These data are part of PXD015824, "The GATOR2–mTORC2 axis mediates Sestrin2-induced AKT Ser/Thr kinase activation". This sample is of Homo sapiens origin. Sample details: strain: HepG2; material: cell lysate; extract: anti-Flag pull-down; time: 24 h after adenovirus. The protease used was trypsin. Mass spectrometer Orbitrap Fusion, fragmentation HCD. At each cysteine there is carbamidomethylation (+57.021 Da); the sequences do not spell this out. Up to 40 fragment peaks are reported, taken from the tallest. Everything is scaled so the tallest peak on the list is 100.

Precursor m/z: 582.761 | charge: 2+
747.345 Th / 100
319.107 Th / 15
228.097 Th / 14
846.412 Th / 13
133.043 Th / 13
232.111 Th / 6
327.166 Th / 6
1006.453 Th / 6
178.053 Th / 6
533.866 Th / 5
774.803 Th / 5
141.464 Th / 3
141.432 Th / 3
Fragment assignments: 747.345 y6+; 846.412 y7+ +V; 1006.453 y8+ +C; 319.107 b3+ +SAC; 133.043 imm C(cam)
Likeliest peptide: SACVPNMTER (confidence 90%)
Calculated monoisotopic mass: 1163.5063 Da | Share of listed intensity explained: 76% | Backbone bonds with an ion: 3 of 9 | Precursor neutral mass: 1163.507 Da | Order not shown by the fragments: S1-A2, P5-R10